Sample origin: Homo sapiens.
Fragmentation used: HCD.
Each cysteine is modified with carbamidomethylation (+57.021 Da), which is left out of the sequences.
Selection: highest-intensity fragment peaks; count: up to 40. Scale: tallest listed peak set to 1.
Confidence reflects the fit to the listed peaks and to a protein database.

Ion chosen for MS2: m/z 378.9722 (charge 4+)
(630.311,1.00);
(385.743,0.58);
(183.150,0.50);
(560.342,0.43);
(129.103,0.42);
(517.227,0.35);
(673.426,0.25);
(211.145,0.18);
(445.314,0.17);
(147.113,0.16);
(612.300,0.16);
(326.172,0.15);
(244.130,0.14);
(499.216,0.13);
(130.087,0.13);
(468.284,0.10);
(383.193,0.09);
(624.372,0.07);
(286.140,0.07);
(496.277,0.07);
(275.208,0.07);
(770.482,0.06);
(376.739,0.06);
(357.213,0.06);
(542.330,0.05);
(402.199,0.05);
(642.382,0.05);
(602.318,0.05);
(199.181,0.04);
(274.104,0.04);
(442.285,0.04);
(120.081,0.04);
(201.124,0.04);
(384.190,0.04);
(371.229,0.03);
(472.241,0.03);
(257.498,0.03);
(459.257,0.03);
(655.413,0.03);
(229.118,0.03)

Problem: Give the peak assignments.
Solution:
m/z 147.11: y1
m/z 275.21: y2
m/z 445.31: y4
m/z 560.34: y5
m/z 673.43: y6
m/z 770.48: y7
m/z 385.74: y7++
m/z 257.50: y7+++
m/z 442.29: y8++
m/z 371.23: y10+++
m/z 244.13: b2
m/z 402.20: b4
m/z 517.23: b5
m/z 630.31: b6
m/z 129.10: y1-H2O
m/z 130.09: y1-NH3
m/z 542.33: y5-H2O
m/z 655.41: y6-H2O
m/z 376.74: y7-H2O++
m/z 384.19: b4-H2O
m/z 499.22: b5-H2O
m/z 612.30: b6-H2O
m/z 602.32: a6
m/z 183.15: int. LP-CO
m/z 201.12: int. DL-CO
m/z 211.15: int. LP
m/z 229.12: int. DL
m/z 274.10: int. DSA
m/z 286.14: int. LDG
m/z 326.17: int. PLD
m/z 383.19: int. PLDG
m/z 496.28: int. PLDGL
m/z 624.37: int. PLDGLK

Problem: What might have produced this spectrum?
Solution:
1. KDSADLLPLDGLKK (0.99)

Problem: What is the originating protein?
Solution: Nuclear receptor-interacting protein 3 (NRIP3, Q9NQ35), residues 38 to 51.